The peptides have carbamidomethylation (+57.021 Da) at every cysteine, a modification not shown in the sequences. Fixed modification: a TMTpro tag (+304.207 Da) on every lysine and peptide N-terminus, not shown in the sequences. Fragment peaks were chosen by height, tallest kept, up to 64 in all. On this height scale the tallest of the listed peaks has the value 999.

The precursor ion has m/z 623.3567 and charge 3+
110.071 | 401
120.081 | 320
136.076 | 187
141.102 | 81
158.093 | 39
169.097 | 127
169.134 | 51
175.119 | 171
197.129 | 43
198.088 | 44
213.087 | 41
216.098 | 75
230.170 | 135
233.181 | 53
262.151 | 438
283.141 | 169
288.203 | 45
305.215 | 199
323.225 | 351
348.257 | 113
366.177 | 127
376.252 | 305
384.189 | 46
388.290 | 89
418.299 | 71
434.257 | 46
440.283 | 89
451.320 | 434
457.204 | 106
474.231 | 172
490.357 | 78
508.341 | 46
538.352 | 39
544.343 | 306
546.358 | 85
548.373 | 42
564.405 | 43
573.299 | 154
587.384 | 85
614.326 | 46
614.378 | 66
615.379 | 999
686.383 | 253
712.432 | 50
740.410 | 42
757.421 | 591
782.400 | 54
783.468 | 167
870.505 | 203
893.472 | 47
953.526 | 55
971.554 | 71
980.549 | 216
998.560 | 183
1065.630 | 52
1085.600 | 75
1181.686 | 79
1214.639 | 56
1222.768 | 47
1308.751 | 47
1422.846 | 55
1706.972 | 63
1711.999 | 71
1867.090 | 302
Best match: APAAPANTLAIVPDSR (0.99)
Modifications: only the fixed ones | Molecular formula: C76[13C]7H139N21[15N]2O25 | Monoisotopic mass: 1867.0488 Da | Bond coverage: 13 of 15 | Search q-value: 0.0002 | Protein match: Transient receptor potential cation channel subfamily M member 3 (Trpm3, A0A8I6ALW5) | Neutral mass: 1867.048 Da | Residues the ladder does not order: P2-A3, P13-D14
Matched peaks:
- int PA-CO, 141.102
- y1-NH3, 158.093
- int PA, 169.097
- int VP-CO, 169.134
- y1, 175.119
- int VP, 197.129
- int NT-H2O, 198.088
- int PD, 213.087
- int NT, 216.098
- y2, 262.151
- int PAN, 283.141
- cleaved tag, 305.215
- a1, 348.257
- b1, 376.252
- int PANT, 384.189
- y4-NH3, 457.204
- y4, 474.231
- b3, 544.343
- y5, 573.299
- a4, 587.384
- b4, 615.379
- y6, 686.383
- b5, 712.432
- y7, 757.421
- b6, 783.468
- y8, 870.505
- y9, 971.554
- b8-H2O, 980.549
- b8, 998.560
- y10, 1085.600

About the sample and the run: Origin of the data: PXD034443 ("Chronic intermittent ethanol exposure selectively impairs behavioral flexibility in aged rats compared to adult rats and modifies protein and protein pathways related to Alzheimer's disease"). organism=Rattus norvegicus. Recorded for this sample: material: hippocampus; time: young adult (8 weeks old at start); tmt mix: ethanol gavage and water gavage rats; fraction: 2. Digest: trypsin. Instrument for these spectra: Q Exactive HF.